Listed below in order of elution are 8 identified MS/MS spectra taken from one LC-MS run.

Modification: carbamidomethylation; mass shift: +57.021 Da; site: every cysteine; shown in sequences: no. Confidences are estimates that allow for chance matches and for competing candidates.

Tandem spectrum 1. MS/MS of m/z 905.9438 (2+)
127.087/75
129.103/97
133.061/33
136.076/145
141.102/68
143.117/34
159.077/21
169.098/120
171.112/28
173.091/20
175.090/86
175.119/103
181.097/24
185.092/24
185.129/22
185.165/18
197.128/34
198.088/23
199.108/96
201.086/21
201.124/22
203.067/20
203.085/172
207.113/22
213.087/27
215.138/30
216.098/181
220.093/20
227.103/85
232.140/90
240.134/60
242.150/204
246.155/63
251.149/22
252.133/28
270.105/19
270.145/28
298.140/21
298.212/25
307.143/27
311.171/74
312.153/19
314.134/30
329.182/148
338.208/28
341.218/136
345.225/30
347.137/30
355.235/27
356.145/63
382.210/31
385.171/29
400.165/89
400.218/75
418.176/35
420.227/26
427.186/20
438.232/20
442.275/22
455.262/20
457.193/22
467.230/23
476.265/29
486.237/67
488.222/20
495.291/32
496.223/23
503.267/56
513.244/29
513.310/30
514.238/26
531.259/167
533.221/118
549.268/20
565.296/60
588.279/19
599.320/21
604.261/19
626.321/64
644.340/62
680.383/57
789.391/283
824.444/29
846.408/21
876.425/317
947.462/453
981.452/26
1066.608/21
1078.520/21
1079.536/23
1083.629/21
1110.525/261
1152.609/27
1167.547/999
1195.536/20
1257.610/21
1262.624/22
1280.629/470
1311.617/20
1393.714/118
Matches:
- AMSQLLGYASPSEMIGR, probability 99%
Organism: Myxococcus xanthus
Marked peaks:
m/z 1167.547: y11
m/z 1280.629: y12
m/z 947.462: y9
m/z 876.425: y8
m/z 789.391: y7
m/z 1110.525: y10
m/z 242.150: internal-QL
m/z 216.098: internal-SQ
m/z 203.085: b2
m/z 531.259: b5
m/z 329.182: internal-SQL
m/z 136.076: imm Y
m/z 1393.714: y13
m/z 175.119: y1
m/z 232.140: y2
m/z 400.165: b4-H2O
m/z 175.090: a2
m/z 311.171: internal-SQL-H2O
m/z 644.340: b6
m/z 503.267: a5
m/z 418.176: b4
m/z 143.117: internal-LG-CO
m/z 347.137: internal-MSQ
m/z 314.134: internal-PSE
m/z 345.225: y3
m/z 513.244: b5-H2O
m/z 476.265: y4
m/z 171.112: internal-LG
m/z 355.235: internal-QLL
m/z 514.238: b5-NH3
m/z 185.092: internal-SP
m/z 198.088: internal-SQ-H2O
m/z 1262.624: y12-H2O
m/z 159.077: internal-AS
m/z 588.279: y5-NH3

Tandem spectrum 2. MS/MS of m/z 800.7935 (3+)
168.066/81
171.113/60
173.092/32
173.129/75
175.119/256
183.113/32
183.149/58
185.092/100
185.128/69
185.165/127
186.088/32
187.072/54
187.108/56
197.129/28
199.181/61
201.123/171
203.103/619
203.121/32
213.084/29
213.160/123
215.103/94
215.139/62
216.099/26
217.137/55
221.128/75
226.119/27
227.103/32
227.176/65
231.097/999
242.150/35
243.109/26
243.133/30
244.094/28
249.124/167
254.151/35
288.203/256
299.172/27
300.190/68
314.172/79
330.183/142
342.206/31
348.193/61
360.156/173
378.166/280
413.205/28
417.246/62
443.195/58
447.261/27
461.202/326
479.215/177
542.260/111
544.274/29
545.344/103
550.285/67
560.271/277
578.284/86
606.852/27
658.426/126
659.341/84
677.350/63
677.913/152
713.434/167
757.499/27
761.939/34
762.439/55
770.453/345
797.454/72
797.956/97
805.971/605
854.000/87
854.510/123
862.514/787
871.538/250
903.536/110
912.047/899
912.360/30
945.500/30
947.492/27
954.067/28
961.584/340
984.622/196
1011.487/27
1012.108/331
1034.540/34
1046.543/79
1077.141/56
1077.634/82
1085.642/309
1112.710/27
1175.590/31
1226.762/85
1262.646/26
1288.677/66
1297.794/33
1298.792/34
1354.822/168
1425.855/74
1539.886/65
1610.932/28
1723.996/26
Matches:
- TEFTVVLANAGANKINVIKEIR, probability 99%
Organism: Myxococcus xanthus
Marked peaks:
m/z 231.097: b2
m/z 912.047: y17 2+
m/z 862.514: y16 2+
m/z 203.103: a2
m/z 805.971: y15 2+
m/z 770.453: y14 2+
m/z 961.584: y18 2+
m/z 1012.108: y19 2+
m/z 461.202: b4-H2O
m/z 1085.642: y20 2+
m/z 378.166: b3
m/z 560.271: b5-H2O
m/z 175.119: y1
m/z 288.203: y2
m/z 871.538: y7
m/z 984.622: y8
m/z 479.215: b4
m/z 360.156: b3-H2O
m/z 201.123: internal-TV
m/z 1354.822: y12
m/z 713.434: y13 2+
m/z 249.124: internal-FT
m/z 677.913: y12 2+
m/z 330.183: internal-FTV-H2O
m/z 185.165: internal-VL-CO
m/z 658.426: y5
m/z 854.510: y7-NH3
m/z 213.160: internal-VL
m/z 903.536: y17-NH3 2+
m/z 545.344: y4
m/z 797.956: y15-NH3 2+ 13C
m/z 854.000: y16-NH3 2+
m/z 578.284: b5
m/z 1226.762: y10
m/z 659.341: b6-H2O
m/z 1077.634: y20-NH3 2+ 13C
m/z 1046.543: b10
m/z 173.129: internal-TV-CO
m/z 221.128: internal-FT-CO
m/z 1425.855: y13
m/z 797.454: y15-NH3 2+
m/z 185.128: internal-LA
m/z 300.190: internal-TVV
m/z 550.285: a5
m/z 1539.886: y14
m/z 677.350: b6
m/z 215.139: internal-EI-CO
m/z 417.246: y3
m/z 348.193: internal-FTV
m/z 1077.141: y20-NH3 2+
m/z 762.439: y14-NH3 2+ 13C
m/z 761.939: y14-NH3 2+
m/z 1298.792: y11 13C
m/z 1297.794: y11
m/z 186.088: internal-AN
m/z 183.113: internal-TV-H2O
m/z 243.133: internal-EI
m/z 213.084: b2-H2O
m/z 1610.932: y15
m/z 299.172: internal-LAN
m/z 757.499: y6
m/z 447.261: internal-FTVV
m/z 1112.710: y9
m/z 243.109: internal-NAG

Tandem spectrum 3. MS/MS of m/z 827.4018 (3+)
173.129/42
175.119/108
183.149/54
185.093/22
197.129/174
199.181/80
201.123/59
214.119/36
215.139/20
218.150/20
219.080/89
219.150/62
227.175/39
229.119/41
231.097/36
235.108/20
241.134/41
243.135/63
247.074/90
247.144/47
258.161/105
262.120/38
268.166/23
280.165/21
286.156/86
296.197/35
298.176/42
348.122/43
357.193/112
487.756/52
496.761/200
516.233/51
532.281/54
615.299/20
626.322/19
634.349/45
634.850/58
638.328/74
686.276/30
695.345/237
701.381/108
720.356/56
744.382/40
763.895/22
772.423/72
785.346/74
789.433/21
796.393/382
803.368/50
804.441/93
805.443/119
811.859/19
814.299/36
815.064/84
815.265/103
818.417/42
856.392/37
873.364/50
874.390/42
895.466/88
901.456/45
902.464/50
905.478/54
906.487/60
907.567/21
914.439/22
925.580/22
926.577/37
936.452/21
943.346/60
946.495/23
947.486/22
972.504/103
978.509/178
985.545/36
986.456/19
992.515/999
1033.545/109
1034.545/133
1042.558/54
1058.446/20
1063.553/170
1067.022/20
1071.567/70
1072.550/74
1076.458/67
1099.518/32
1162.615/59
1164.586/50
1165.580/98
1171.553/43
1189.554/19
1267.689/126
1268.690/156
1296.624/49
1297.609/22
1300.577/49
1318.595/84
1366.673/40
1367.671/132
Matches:
- DMTGPTTVASDLEVAPVTGGSATFR, probability 99%
Organism: Myxococcus xanthus
Marked peaks:
m/z 992.515: y10
m/z 796.393: y8
m/z 695.345: y7
m/z 496.761: y10 2+
m/z 197.129: internal-PV
m/z 1063.553: y11
m/z 175.119: y1
m/z 247.074: b2
m/z 219.080: a2
m/z 895.466: y9
m/z 1318.595: b13
m/z 785.346: b8-H2O
m/z 638.328: y6
m/z 1076.458: b11
m/z 243.135: internal-LE
m/z 1162.615: y12
m/z 201.123: internal-TV
m/z 532.281: y11 2+
m/z 487.756: y10-H2O 2+
m/z 803.368: b8
m/z 1300.577: b13-H2O
m/z 348.122: b3
m/z 298.176: internal-PVT
m/z 173.129: internal-TV-CO
m/z 874.390: b9
m/z 229.119: internal-DL
m/z 856.392: b9-H2O
m/z 686.276: b7-H2O
m/z 268.166: internal-VAP
m/z 280.165: internal-PVT-H2O
m/z 1058.446: b11-H2O
m/z 215.139: internal-LE-CO
m/z 1189.554: b12

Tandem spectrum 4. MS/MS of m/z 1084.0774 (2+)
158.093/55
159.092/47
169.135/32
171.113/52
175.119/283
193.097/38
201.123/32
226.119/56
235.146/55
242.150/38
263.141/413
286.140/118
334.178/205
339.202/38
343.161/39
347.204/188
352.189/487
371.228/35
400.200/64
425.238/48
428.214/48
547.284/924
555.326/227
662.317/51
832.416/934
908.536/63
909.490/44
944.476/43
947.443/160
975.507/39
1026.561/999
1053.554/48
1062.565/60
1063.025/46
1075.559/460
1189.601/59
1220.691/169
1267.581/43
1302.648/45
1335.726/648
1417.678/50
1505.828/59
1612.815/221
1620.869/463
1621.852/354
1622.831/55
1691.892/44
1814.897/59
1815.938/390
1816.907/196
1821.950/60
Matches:
- DLGIRPVNILEDGLDAEATR, probability 99%
Organism: Myxococcus xanthus
Marked peaks:
m/z 1026.561: y19 2+
m/z 832.416: y8
m/z 547.284: y5
m/z 1335.726: b12
m/z 1620.869: b15
m/z 1075.559: p-NH3 2+
m/z 175.119: y1
m/z 555.326: b5
m/z 1612.815: y15
m/z 347.204: y3
m/z 1220.691: b11
m/z 947.443: y9
m/z 286.140: b3
m/z 1505.828: b14
m/z 158.093: y1-NH3
m/z 171.113: internal-LG
m/z 662.317: y6
m/z 1302.648: y12
m/z 1691.892: b16
m/z 201.123: a2

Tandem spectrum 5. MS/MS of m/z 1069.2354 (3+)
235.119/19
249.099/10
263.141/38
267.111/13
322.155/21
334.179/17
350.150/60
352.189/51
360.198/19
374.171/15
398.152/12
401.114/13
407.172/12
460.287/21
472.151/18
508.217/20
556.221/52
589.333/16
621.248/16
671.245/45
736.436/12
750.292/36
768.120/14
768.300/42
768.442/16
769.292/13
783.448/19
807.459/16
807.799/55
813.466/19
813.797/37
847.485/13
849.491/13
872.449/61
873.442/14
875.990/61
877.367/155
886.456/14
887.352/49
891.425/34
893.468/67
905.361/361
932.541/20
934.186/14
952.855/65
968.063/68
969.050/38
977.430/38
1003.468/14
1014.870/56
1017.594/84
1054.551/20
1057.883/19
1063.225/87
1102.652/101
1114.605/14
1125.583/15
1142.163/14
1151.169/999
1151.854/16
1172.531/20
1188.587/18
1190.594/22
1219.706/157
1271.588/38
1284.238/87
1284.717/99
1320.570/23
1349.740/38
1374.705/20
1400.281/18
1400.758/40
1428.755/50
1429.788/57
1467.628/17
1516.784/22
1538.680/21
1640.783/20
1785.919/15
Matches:
- YWGTMEHPGLVALGQPLTLIRPGEETLAR, probability 99%
Organism: Myxococcus xanthus
Marked peaks:
m/z 1151.169: y22 2+
m/z 905.361: b7
m/z 1219.706: y23 2+
m/z 877.367: a7
m/z 1102.652: y21 2+
m/z 1063.225: p-H2O 3+
m/z 1284.238: y24 2+
m/z 1017.594: y19 2+
m/z 968.063: y18 2+
m/z 952.855: y27 3+
m/z 875.990: y16 2+
m/z 872.449: y8
m/z 350.150: b2
m/z 1428.755: y27 2+
m/z 887.352: b7-H2O
m/z 768.300: b6
m/z 1349.740: y25 2+
m/z 1271.588: b11
m/z 750.292: b6-H2O
m/z 322.155: a2
m/z 460.287: y4
m/z 508.217: b4
m/z 1640.783: b15
m/z 1172.531: b10
m/z 932.541: y17 2+
m/z 783.448: y14 2+
m/z 235.119: internal-HP
m/z 1400.281: y26 2+
m/z 621.248: b5-H2O
m/z 589.333: y5
m/z 1142.163: y22-H2O 2+
m/z 847.485: y15 2+
m/z 267.111: internal-EH
m/z 398.152: internal-MEH
m/z 407.172: b3
m/z 249.099: internal-EH-H2O

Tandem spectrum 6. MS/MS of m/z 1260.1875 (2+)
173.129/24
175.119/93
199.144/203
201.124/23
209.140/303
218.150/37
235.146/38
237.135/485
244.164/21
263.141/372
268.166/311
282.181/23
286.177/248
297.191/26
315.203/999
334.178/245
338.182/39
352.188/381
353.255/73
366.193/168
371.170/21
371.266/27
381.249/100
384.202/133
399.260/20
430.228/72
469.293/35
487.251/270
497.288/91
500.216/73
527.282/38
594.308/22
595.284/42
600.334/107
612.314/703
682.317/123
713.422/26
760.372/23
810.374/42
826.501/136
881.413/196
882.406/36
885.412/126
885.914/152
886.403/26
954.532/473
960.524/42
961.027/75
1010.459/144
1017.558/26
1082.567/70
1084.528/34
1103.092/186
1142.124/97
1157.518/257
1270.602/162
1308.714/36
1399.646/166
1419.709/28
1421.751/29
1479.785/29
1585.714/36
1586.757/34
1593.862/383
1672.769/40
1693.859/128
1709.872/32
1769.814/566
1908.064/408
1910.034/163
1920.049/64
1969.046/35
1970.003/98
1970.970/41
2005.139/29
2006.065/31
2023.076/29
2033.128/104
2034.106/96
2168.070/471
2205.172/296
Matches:
- HVFIDPAFVRPAEVDLLIGDPAK, probability 99%
Organism: Myxococcus xanthus
Marked peaks:
m/z 315.203: y3
m/z 612.314: b5
m/z 237.135: b2
m/z 954.532: y18 2+
m/z 1908.064: y18
m/z 209.140: a2
m/z 2205.172: b20
m/z 487.251: y5
m/z 1103.092: b20 2+
m/z 366.193: b3-H2O
m/z 826.501: y8
m/z 384.202: b3
m/z 1693.859: b15
m/z 600.334: y6
m/z 2033.128: b18
m/z 1142.124: y21 2+
m/z 497.288: b4
m/z 961.027: b17 2+ 13C
m/z 430.228: y4
m/z 1920.049: b17
m/z 960.524: b17 2+
m/z 218.150: y2
m/z 469.293: a4
m/z 2006.065: y19-NH3
m/z 2005.139: a18
m/z 1479.785: b13
m/z 2023.076: y19
m/z 297.191: y3-H2O
m/z 713.422: y7
m/z 201.124: y2-NH3
m/z 594.308: b5-H2O

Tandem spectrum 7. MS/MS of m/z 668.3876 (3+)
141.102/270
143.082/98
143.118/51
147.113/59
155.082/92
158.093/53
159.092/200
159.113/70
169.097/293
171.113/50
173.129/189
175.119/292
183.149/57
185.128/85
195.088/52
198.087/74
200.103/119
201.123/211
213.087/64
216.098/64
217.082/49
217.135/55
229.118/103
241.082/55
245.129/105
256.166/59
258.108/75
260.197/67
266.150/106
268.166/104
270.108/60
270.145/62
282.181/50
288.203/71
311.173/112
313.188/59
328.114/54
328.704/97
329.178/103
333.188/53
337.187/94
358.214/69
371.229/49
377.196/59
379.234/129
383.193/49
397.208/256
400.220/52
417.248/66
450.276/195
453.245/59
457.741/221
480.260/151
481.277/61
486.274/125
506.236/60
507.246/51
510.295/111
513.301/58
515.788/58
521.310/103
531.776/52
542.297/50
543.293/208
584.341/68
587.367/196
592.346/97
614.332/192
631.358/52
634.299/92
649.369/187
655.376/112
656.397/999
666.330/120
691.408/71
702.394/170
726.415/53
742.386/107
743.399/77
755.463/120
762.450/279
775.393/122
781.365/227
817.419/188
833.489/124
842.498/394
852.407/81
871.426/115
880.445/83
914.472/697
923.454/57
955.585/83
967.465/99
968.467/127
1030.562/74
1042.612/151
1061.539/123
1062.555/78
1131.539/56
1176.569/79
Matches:
- APPAIAAGLAQSLSVPGLEIK, probability 99%
Organism: Myxococcus xanthus
Marked peaks:
m/z 656.397: y6
m/z 842.498: y8
m/z 169.097: b2
m/z 762.450: b9
m/z 141.102: a2
m/z 397.208: internal-PGLE
m/z 450.276: b5
m/z 649.369: b8
m/z 1042.612: y10
m/z 379.234: internal-PPAI
m/z 833.489: b10
m/z 755.463: y7
m/z 200.103: internal-AAG
m/z 510.295: internal-PGLEI
m/z 266.150: b3
m/z 268.166: internal-PGL
m/z 521.310: b6
m/z 592.346: b7
m/z 328.704: y6 2+
m/z 337.187: b4
m/z 955.585: y9
m/z 1030.562: b12-H2O
m/z 260.197: y2
m/z 481.277: internal-PAIAAG
m/z 313.188: internal-LAQ
m/z 256.166: internal-AIA
m/z 147.113: y1
m/z 513.301: y10-NH3 2+
m/z 631.358: b8-H2O
m/z 400.220: internal-LAQS
m/z 282.181: internal-PAI
m/z 371.229: y3-H2O
Probably co-isolated: LSQIAAAATDFPDDWLLR (3+, m/z 668.35): y1 175.119, b2 201.123, y2 288.203, b6 584.341, y4 587.367, b7 655.376, y5 702.394, b8 726.415, y6 817.419, y7 914.472, y8 1061.539, y9 1176.569

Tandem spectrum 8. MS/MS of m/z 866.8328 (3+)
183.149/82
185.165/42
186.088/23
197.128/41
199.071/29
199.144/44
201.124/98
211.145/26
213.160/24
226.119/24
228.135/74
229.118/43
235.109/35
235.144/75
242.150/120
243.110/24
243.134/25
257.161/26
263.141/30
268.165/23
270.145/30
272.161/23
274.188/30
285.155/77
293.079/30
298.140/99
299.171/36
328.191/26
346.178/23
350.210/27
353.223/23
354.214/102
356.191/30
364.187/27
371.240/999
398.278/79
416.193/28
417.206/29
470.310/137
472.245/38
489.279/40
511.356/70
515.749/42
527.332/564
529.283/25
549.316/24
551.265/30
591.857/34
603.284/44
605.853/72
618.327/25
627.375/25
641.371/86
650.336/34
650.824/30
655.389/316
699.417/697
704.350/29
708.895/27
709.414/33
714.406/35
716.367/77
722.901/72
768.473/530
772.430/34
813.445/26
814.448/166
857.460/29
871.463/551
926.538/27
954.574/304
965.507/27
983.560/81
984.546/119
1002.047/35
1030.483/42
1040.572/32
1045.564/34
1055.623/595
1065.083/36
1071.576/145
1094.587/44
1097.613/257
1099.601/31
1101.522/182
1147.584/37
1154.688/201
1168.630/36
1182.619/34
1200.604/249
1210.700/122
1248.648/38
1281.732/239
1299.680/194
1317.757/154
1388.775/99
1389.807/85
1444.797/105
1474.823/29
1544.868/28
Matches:
- KVAVLGGGLMGGGIAYVTSVLQGVPVR, probability 99%
Organism: Myxococcus xanthus
Marked peaks:
m/z 371.240: y3
m/z 1055.623: y10
m/z 527.332: y5
m/z 768.473: y7
m/z 655.389: y6
m/z 954.574: y9
m/z 1097.613: b13
m/z 1281.732: b15
m/z 1154.688: y11
m/z 814.448: b18-NH3 2+
m/z 1317.757: y12
m/z 470.310: y4
m/z 1210.700: b14
m/z 242.150: internal-LQ
m/z 1444.797: b16
m/z 354.214: y3-NH3
m/z 1388.775: y13
m/z 201.124: internal-VT
m/z 641.371: b15 2+
m/z 983.560: b11
m/z 398.278: b4
m/z 285.155: internal-QGV
m/z 235.144: internal-YV-CO
m/z 228.135: internal-LGG
m/z 605.853: b14 2+
m/z 722.901: b16 2+
m/z 511.356: b5
m/z 185.165: internal-VL-CO
m/z 197.128: internal-VP
m/z 1065.083: b23 2+
m/z 299.171: internal-LQG
m/z 235.109: internal-AY
m/z 772.430: b17 2+
m/z 263.141: internal-YV
m/z 274.188: y2
m/z 857.460: b19-H2O 2+
m/z 364.187: internal-YVT
m/z 926.538: b10
m/z 257.161: y2-NH3
m/z 211.145: b2-NH3
m/z 549.316: b13 2+
m/z 213.160: internal-VL
m/z 346.178: internal-YVT-H2O
m/z 186.088: internal-QG
Probably co-isolated: TGIEAMLGQEAVVVESLGDPLGGTVR (3+, m/z 866.79): b3 272.161, y5 489.279, b6 603.284, y7 699.417, b7 716.367, y9 871.463, y10 984.546, b10 1030.483, y11 1071.576, b11 1101.522

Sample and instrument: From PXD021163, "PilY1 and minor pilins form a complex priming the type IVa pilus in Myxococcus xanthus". This sample is of Myxococcus xanthus DK 1622 origin. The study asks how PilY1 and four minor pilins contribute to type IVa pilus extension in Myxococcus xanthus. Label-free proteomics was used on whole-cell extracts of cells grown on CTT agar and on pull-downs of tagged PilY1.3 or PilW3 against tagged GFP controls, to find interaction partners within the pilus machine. The sample: strain: DK1622 derivative. Digestion was done with trypsin. The instrument in this experiment was Q Exactive.